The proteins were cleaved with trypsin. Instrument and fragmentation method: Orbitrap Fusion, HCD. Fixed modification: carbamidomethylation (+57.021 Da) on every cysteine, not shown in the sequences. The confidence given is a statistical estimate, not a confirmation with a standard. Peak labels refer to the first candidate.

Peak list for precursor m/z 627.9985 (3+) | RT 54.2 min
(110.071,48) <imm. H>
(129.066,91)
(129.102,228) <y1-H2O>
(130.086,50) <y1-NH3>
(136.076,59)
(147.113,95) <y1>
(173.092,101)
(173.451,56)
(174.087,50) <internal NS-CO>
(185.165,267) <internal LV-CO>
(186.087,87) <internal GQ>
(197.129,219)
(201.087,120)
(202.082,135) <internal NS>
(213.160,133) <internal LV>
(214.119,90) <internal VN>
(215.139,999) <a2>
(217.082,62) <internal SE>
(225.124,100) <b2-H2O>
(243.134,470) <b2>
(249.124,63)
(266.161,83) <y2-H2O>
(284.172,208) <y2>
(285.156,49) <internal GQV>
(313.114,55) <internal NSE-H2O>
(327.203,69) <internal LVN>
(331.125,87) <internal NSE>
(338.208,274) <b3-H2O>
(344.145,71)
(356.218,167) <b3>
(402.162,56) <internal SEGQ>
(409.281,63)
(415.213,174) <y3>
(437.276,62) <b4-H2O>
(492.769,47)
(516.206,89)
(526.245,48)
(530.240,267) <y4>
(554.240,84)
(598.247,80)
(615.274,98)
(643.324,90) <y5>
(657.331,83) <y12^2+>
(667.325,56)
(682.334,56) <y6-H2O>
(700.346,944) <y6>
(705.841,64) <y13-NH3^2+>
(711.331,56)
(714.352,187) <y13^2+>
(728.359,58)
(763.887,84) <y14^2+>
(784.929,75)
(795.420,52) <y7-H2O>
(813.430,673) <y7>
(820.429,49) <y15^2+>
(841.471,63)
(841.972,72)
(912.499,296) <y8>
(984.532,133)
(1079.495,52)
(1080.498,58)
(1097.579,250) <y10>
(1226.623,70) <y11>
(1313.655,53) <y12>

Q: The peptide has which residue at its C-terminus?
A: Lysine (K).

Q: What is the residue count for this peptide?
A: 17 residues.

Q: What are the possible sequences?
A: EILVNSEGQVIGIDMHK
Certainty: secure, 99%
Lower-ranked matches: none found

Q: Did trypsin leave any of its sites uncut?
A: None present.

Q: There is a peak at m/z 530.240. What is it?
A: The ion y4 accounts for m/z 530.240: the last 4 residues (DMHK), charge 1+.

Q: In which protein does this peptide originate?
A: Glutamate synthase [NADPH] small chain (gltD, A0AA86AK23, Sulfurospirillum multivorans), residues 342 to 358.